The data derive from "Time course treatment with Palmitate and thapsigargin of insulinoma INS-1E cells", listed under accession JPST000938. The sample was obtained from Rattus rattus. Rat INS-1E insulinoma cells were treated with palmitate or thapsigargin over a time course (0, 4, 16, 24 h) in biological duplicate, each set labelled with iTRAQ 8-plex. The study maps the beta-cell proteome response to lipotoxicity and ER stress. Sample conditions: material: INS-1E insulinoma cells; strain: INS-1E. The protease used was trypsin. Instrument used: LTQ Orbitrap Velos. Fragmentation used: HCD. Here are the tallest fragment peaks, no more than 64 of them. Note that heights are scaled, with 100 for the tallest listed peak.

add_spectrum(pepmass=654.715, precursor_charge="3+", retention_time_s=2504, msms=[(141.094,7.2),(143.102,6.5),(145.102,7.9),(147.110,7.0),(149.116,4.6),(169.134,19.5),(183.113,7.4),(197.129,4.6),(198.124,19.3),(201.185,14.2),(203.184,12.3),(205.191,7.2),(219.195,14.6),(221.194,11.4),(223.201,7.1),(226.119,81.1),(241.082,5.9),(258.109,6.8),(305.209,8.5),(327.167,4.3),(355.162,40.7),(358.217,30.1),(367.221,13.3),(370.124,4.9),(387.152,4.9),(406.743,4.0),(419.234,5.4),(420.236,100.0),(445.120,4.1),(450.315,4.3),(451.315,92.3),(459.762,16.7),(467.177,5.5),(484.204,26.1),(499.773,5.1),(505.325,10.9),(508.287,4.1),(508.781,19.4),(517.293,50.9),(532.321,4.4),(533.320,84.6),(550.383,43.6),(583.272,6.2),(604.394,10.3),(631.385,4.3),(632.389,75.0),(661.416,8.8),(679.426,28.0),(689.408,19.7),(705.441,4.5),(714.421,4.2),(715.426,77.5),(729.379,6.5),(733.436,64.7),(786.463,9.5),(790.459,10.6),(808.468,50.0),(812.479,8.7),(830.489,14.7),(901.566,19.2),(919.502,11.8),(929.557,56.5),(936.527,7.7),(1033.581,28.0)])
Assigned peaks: 169.134 is PV-28 internal | 197.129 is PV internal | 198.124 is PQ-28 internal | 226.119 is PQ internal | 258.109 is QE internal | 305.209 is intact tag | 355.162 is PQE internal | 387.152 is QEE internal | 420.236 is b1 | 451.315 is y1 | 459.762 is y5-18^2 | 484.204 is PQEE internal | 505.325 is a2 | 508.287 is y6-18^2 | 508.781 is y6-17^2 | 517.293 is y6^2 | 533.320 is b2 | 550.383 is y2 | 583.272 is PQEEV internal | 604.394 is a3 | 632.389 is b3 | 661.416 is y3-18 | 679.426 is y3 | 705.441 is a4 | 733.436 is b4 | 790.459 is y4-18 | 808.468 is y4 | 812.479 is b5-18 | 830.489 is b5 | 901.566 is a6 | 919.502 is y5-17 | 929.557 is b6 | 936.527 is y5 | 1033.581 is y6
Leading candidate: [+304.2054]-DIVTPVPQEEVK[+304.2054]
Confidence in the match: high
Explained intensity: 76%
Cleavages seen: 11 of 11